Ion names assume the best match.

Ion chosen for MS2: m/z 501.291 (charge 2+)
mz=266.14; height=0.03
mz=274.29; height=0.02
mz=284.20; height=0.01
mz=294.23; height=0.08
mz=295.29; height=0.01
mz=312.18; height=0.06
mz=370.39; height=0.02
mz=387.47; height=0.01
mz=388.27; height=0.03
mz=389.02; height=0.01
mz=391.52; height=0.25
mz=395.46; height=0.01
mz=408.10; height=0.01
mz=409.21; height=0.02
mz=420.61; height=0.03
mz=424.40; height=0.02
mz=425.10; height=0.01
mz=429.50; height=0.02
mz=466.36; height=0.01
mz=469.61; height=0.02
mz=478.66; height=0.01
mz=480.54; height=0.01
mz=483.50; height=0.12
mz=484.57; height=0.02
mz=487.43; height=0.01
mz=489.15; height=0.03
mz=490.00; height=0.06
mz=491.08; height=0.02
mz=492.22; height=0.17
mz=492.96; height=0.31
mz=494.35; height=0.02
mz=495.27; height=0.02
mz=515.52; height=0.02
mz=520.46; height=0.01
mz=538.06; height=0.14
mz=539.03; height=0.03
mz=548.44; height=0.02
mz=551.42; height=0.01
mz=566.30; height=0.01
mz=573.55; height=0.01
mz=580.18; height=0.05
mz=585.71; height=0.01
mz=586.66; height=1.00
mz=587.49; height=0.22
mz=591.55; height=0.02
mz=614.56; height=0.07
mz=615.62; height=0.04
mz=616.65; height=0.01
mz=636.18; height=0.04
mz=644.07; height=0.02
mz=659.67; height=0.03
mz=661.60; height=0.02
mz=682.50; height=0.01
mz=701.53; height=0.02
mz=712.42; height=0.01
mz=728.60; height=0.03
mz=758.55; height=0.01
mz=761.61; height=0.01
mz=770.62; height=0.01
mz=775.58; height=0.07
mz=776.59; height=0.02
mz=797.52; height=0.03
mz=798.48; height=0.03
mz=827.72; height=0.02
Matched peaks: 492.22 (prec-H2O^2+), 614.56 (y5), 728.60 (b8), 388.27 (b5), 515.52 (y4), 274.29 (y2), 827.72 (b9), 429.50 (y8^2+)
Best match: GSSGVVQLVR
Confidence in the match: high, 99%
Mods: none
Formula: C42H76N14O14
Calculated mass: 1000.5665 Da
Matched intensity: 11%
Backbone bonds with an ion: 5 of 9
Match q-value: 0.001
Protein: mitogen-activated protein kinase kinase (NQK-1, D8SYB3)
Neutral mass: 1000.567 Da
Order not fixed by the main ion series: G1-S2, S3-V5, Q7-L8

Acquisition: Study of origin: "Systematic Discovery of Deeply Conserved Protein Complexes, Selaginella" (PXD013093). Sample species: Selaginella moellendorffii. Sample conditions: run type: fraction series; material: green tissue; extract: native protein extract, size exclusion chromatography; fraction: SEC fraction 26. The proteins had been digested by trypsin. The instrument was Orbitrap Fusion Lumos. Fragments were measured at unit resolution, so match them within 0.5 m/z.